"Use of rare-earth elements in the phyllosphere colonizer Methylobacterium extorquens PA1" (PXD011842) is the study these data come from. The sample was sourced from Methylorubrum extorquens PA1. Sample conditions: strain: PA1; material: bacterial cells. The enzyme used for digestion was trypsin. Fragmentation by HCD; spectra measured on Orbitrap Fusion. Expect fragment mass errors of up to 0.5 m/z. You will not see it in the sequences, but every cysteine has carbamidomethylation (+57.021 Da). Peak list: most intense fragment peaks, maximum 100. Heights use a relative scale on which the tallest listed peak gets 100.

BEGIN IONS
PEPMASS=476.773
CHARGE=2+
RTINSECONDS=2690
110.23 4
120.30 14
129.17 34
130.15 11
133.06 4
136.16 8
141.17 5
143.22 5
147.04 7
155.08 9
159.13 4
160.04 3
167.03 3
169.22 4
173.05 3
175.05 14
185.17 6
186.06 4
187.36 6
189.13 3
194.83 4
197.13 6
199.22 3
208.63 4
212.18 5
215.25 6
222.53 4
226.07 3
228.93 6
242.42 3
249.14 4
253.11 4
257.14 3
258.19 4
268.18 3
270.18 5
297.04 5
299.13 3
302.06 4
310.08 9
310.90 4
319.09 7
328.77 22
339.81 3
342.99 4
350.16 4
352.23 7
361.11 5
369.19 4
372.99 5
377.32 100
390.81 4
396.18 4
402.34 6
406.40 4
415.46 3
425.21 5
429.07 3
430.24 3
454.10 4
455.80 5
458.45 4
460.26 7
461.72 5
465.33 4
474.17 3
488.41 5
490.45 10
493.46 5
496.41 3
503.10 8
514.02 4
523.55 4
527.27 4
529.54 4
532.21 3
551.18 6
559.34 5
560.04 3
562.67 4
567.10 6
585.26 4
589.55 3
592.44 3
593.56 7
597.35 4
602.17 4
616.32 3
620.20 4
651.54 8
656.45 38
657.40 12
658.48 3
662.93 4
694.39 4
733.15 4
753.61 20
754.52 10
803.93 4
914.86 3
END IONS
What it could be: {"AGAPPVVWR": "99%"}
Modified residues: none
Molecular formula: C45H69N13O10
Protein match: Octanoyltransferase (lipB, A0AAX3WQJ5)
Measured neutral mass: 951.531 Da
Peak assignments: y1 175.05, y3 460.26, y4 559.34, y5 656.45, y5^2 328.77, y6 753.61, y6^2 377.32, b2 129.17, b6 493.46, b7 592.44, imm(W) 159.13, y5+i 657.40, y6+i 754.52